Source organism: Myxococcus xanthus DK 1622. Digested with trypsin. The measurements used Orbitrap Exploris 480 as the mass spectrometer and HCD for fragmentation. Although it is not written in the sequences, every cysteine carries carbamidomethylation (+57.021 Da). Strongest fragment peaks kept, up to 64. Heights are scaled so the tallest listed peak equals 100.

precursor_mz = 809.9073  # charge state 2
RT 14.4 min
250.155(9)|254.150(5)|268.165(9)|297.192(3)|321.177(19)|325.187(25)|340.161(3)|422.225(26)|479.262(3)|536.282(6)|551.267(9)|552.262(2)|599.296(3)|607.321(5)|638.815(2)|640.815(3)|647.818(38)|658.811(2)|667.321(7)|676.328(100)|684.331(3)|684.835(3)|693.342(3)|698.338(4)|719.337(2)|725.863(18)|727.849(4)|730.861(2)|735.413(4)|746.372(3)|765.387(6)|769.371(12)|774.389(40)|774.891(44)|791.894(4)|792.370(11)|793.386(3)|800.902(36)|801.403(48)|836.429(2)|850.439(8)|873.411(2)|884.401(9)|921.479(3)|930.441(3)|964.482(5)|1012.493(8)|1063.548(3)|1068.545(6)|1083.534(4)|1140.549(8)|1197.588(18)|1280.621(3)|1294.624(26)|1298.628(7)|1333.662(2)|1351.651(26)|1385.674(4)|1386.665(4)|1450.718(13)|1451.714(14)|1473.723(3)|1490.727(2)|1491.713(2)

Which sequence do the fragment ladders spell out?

The precursor's neutral mass is 1617.800 Da, given m/z 809.9073 and charge 2+.

y series | from C-terminus | start H2O + H+ (19.018):
y? 321.177: +302.159 = residues not identified by this step
y? 422.225: +101.048 = T
y? 551.267: +129.042 = E
y? 698.338: +147.071 = F
y? 769.371: +71.033 = A
y? 884.401: +115.030 = D
y? 1012.493: +128.092 = K
y? 1083.534: +71.041 = A
y? 1140.549: +57.015 = G
y? 1294.624: +154.075 = a mass that would fit G + P
y? 1351.651: +57.027 = G
y? 1450.718: +99.067 = V
Remaining mass between the last y ion and MH+: 168.09 = a mass that would fit A + P

b ions in order from the N-terminus, measured from a proton (1.007):
b? 268.165: +267.158 = residues not identified by this step
b? 325.187: +57.022 = G
b? 479.262: +154.075 = a mass that would fit G + P
b? 536.282: +57.020 = G
b? 607.321: +71.039 = A
b? 735.413: +128.092 = K
b? 850.439: +115.026 = D
b? 921.479: +71.040 = A
b? 1068.545: +147.066 = F
b? 1197.588: +129.043 = E
b? 1298.628: +101.040 = T
b? 1385.674: +87.046 = S
The last b ion falls 215.12 short of MH+ minus water, which corresponds to a mass that would fit K + S

Result: [168.09 Da]VG[154.075 Da]GAKDAFETS[215.12 Da], incomplete where a mass is shown.

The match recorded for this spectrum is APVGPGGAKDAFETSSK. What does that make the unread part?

- AP: calculated 168.090, observed 168.09
- PG: calculated 154.074, observed 154.075
- SK: calculated 215.127, observed 215.12
Total: 1617.800 Da calculated, 1617.800 Da from the precursor.

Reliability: very strong
Peaks accounted for:
321.18 → y_3
422.23 → y_4
551.27 → y_5
698.34 → y_6
769.37 → y_7
884.40 → y_8
1012.49 → y_9
1083.53 → y_10
1140.55 → y_11
1294.62 → y_13
647.82 → y_13++
1351.65 → y_14
676.33 → y_14++
1450.72 → y_15
725.86 → y_15++
774.39 → y_16++
268.17 → b_3
325.19 → b_4
479.26 → b_6
536.28 → b_7
607.32 → b_8
735.41 → b_9
850.44 → b_10
921.48 → b_11
1068.55 → b_12
1197.59 → b_13
599.30 → b_13++
1298.63 → b_14
1385.67 → b_15
693.34 → b_15++
638.82 → y_13-H2O++
667.32 → y_14-H2O++
765.39 → y_16-H2O++
250.16 → b_3-H2O
1280.62 → b_14-H2O
640.82 → b_14-H2O++
684.33 → b_15-H2O++
727.85 → b_16-H2O++
297.19 → a_4
800.90 → precursor-H2O++
801.40 → precursor-NH3++
254.15 → int. PVG
684.84 → b_15-H2O++ 13C
774.89 → y_16++ 13C
1451.71 → y_15 13C